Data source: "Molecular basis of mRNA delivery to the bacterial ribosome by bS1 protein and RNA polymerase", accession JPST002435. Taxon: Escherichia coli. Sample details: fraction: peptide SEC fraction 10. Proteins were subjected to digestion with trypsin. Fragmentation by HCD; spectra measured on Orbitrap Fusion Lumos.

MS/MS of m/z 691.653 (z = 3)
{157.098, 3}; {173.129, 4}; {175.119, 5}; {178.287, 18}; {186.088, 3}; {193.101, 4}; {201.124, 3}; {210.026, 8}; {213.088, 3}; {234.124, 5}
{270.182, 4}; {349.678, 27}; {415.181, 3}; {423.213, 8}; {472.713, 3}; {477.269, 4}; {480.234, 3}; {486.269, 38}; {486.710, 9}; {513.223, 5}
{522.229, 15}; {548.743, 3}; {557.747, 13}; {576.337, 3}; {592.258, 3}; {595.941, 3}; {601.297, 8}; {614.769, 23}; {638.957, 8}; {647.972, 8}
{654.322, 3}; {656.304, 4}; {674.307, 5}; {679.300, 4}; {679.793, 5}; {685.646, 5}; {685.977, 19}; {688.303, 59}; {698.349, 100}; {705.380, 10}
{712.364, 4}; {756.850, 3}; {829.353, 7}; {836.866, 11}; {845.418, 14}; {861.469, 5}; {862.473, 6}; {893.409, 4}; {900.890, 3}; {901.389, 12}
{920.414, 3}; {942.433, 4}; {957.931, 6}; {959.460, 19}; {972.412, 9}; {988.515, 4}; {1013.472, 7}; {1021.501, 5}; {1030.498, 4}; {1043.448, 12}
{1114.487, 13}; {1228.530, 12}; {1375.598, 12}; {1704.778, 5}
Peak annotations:
  173.129 a2
  175.119 y1
  186.088 AN internal
  201.124 b2
  213.088 PD internal
  349.678 y6 2+
  415.181 b7 2+
  423.213 y7 2+
  480.234 y8 2+
  486.269 y4
  486.710 b8 2+
  513.223 b9-H2O 2+
  522.229 b9 2+
  548.743 b10-H2O 2+
  557.747 b10 2+
  601.297 y5
  614.769 b11 2+
  679.300 b12-H2O 2+
  679.793 b12-NH3 2+
  685.646 parent-H2O 3+
  685.977 parent-NH3 3+
  688.303 b12 2+
  698.349 y6
  829.353 b7
  845.418 y7
  942.433 y8-NH3
  959.460 y8
  972.412 b8
  1013.472 y9-NH3
  1030.498 y9
  1043.448 b9
  1114.487 b10
  1228.530 b11
  1375.598 b12
Leading candidate: TVTHM[+15.9949]QDE[+14.0157]AANFPDPVDR (prob. 0.85)
Calculated monoisotopic mass: 2071.9269 Da; Matched intensity: 74%; Bonds covered: 10 of 17; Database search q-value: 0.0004; Protein match: RNA polymerase-binding transcription factor DksA (dksA, P0ABS3); Protein positions: 58-75; Organism: Escherichia coli; Observed mass: 2071.937 Da